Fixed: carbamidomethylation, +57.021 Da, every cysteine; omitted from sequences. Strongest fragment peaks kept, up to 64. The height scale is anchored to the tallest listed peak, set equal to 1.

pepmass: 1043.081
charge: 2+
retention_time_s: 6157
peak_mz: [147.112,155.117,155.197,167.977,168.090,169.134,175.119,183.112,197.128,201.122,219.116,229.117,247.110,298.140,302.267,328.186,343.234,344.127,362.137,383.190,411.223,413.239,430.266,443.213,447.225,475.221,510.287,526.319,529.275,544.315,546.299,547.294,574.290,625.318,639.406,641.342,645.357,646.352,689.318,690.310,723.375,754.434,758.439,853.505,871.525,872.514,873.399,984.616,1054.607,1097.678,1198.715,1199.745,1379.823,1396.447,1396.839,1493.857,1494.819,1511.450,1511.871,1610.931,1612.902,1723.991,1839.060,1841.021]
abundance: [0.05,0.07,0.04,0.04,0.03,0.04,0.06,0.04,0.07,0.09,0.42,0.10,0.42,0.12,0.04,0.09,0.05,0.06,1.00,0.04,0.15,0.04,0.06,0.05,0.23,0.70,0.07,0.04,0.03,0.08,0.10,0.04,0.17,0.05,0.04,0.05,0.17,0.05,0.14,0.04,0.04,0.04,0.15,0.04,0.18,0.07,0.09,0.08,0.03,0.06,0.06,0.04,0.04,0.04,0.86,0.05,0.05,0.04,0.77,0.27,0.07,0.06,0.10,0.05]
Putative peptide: M[Oxidation]VDLVDPTTLILLTNSPVK, 99%
Modifications: oxidation on M1
Chemical formula: C93H161N21O30S
Bond coverage: 13 of 18
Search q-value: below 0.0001
Neutral mass: 2084.147 Da
Residues the ladder does not order: M1-V2, P7-L10, P17-V18
Interpreted peaks: b3 (362.14); y13 (1396.84); y14 (1511.87); b4 (475.22); b2 (247.11); a2 (219.12); y15 (1610.93); a4 (447.23); y8 (871.53); b5 (574.29); y6 (645.36); b4-CH4SO (411.22); y7 (758.44); b6 (689.32); b3-CH4SO (298.14); a5 (546.30); y17 (1839.06); internal-DL (229.12); internal-DL-CO (201.12); internal-VDL (328.19); y9 (984.62); y5 (544.32); internal-PV (197.13); y4 (430.27); b3-H2O (344.13); y3 (343.23); b6-CH4SO (625.32); y1 (147.11); internal-DLVD (443.21); y14-H2O (1493.86); y13-NH3 (1379.82); b2-CH4SO (183.11); internal-PTTLIL (639.41); y4-NH3 (413.24); internal-PV-CO (169.13); y8-H2O (853.51)

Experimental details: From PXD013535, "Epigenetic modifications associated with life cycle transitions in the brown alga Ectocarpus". The sample originates from Ectocarpus siliculosus. Conditions of this sample: strain: Ec32; material: histones from isolated nuclei; extract: acid-extracted histones, SDS-PAGE gel band, protease digest. Protein digestion was performed with trypsin. Mass spectrometer: Q Exactive HF-X. Fragmentation method: HCD.